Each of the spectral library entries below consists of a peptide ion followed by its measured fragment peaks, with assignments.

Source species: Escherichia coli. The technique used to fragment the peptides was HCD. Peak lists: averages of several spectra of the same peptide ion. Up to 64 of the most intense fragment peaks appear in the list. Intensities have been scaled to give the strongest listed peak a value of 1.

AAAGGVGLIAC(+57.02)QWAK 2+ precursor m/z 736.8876
120.081, 0.09
129.102, 0.26 (y1-H2O+)
130.087, 0.13 (y1-NH3+)
136.076, 0.74
143.081, 0.35 (b2+)
147.113, 0.22 (y1+)
159.092, 0.07 (W immonium)
169.097, 0.34
169.133, 0.09
175.119, 0.08
181.097, 0.65
186.087, 0.16 (int(AGG))
197.128, 0.14
200.103, 0.10 (int(AAG))
207.114, 0.08
216.080, 0.09
218.151, 0.13 (y2+)
240.135, 0.07
257.125, 0.23 (int(AAGG))
257.161, 0.19
260.197, 0.16
268.167, 0.12
271.140, 0.10 (b4+)
282.181, 0.19
283.140, 0.13
283.174, 0.07
285.156, 0.15 (int(AGGV))
289.096, 0.13
296.106, 0.09
300.167, 0.13 (a5+)
302.510, 0.10
307.075, 0.11
311.172, 0.17
324.101, 0.50
325.187, 0.10
328.160, 0.27 (b5+)
328.199, 0.13
331.235, 0.08
356.191, 0.20
360.134, 0.11 (int(AC(+57.02)Q))
364.131, 0.08
382.209, 0.16
399.235, 0.24 (a6+)
404.231, 0.24 (y3+)
427.226, 0.07 (b6+)
428.287, 0.87
455.143, 0.08
515.264, 0.13 (y4-NH3+)
532.289, 0.13 (y4+)
541.371, 0.11
579.324, 0.08 (b8-H2O+)
672.343, 0.14
692.316, 0.27 (y5+)
763.354, 0.63 (y6+)
818.478, 0.11
829.408, 0.09
876.437, 0.56 (y7+)
989.525, 0.17 (y8+)
1017.572, 0.10
1046.546, 1.00 (y9+)
1145.613, 0.13 (y10+)
1148.614, 0.10
1202.635, 0.10 (y11+)
1259.656, 0.11 (y12+)
Match probability: 99%

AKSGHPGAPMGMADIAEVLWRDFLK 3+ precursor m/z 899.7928
187.145, 0.15
193.098, 0.14
199.109, 0.22
215.141, 0.25
217.137, 0.19
228.136, 0.16
244.131, 0.16
245.133, 0.19
260.198, 0.13 (y2+)
262.121, 0.19
278.155, 0.14
282.121, 0.19 (int(SGH))
294.184, 0.23
407.269, 0.23 (y3+)
438.212, 0.18
453.262, 0.29 (a5+)
481.255, 0.97 (b5+)
488.294, 0.36
508.254, 0.15
583.330, 0.30
654.799, 0.48 (b14++)
678.393, 0.19 (y5+)
697.339, 0.14
702.349, 0.21
706.368, 0.29 (b8+)
711.342, 0.21 (b15++)
719.368, 0.17
746.860, 0.17 (b16++)
747.851, 0.14
781.466, 0.25
797.389, 0.16
803.412, 0.14 (b9+)
811.382, 0.22 (b17++)
828.341, 0.17
833.419, 0.24 (y23+++)
834.435, 0.14
853.920, 0.35
861.427, 0.17
864.480, 0.38 (y6+)
903.452, 0.34
926.497, 0.76
926.952, 0.22
959.999, 0.23
977.565, 0.43 (y7+)
991.484, 0.14 (b11+)
996.514, 0.33 (y17++)
1015.502, 0.44
1059.562, 0.22
1060.552, 0.18 (y19++)
1076.636, 0.30 (y8+)
1109.077, 1.00 (y20++)
1146.070, 0.16 (b22++)
1182.583, 0.17
1205.675, 0.37 (y9+)
1219.605, 0.19 (b23++)
1276.161, 0.19 (b24++)
1276.689, 0.70
1277.136, 0.16
1308.599, 0.29 (b14+)
1373.704, 0.19
1389.794, 0.15 (y11+)
1403.688, 0.30 (b15-H2O+)
1437.728, 0.25
1504.820, 0.18 (y12+)
Match probability: 99%